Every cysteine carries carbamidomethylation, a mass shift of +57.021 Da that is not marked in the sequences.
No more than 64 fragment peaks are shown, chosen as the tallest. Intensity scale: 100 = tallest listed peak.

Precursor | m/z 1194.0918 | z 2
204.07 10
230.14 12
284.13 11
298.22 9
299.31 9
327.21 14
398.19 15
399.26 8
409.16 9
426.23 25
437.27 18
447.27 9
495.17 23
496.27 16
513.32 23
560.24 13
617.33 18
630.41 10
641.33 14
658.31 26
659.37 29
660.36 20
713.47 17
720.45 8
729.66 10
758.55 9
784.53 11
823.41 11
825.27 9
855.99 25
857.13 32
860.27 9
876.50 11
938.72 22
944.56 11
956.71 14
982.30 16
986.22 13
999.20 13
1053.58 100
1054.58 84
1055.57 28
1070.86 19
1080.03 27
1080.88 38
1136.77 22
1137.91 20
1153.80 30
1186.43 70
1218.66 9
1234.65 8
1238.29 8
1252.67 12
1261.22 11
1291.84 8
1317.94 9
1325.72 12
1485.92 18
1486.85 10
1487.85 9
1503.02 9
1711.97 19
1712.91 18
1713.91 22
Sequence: DNPVSYPISYVVPPNKPEEDK 99%
Molecular formula: C108H163N25O36
Intensity explained: 37%
Order not fixed by the main ion series: D1-N2, P7-V12, P13-K16, P17-E18, E19-K21
Peak annotations: 230.14 -> b2, 327.21 -> b3, 398.19 -> a4, 409.16 -> b4-NH3, 426.23 -> b4, 513.32 -> b5, 617.33 -> y5, 658.31 -> b6-H2O, 659.37 -> b6-NH3, 999.20 -> b18 2+, 1053.58 -> y9, 1054.58 -> y9 M+1, 1136.77 -> y20 2+ or b10, 1218.66 -> b11-NH3, 1234.65 -> y11-NH3, 1711.97 -> y15, 1712.91 -> y15 M+1

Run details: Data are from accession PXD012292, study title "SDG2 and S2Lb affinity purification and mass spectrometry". The analysed material came from Arabidopsis thaliana. Conditions of this sample: material: seedlings; time: 10 days old. The protease here was trypsin. MS instrument: Orbitrap Fusion. Fragment tolerance: 0.5 m/z.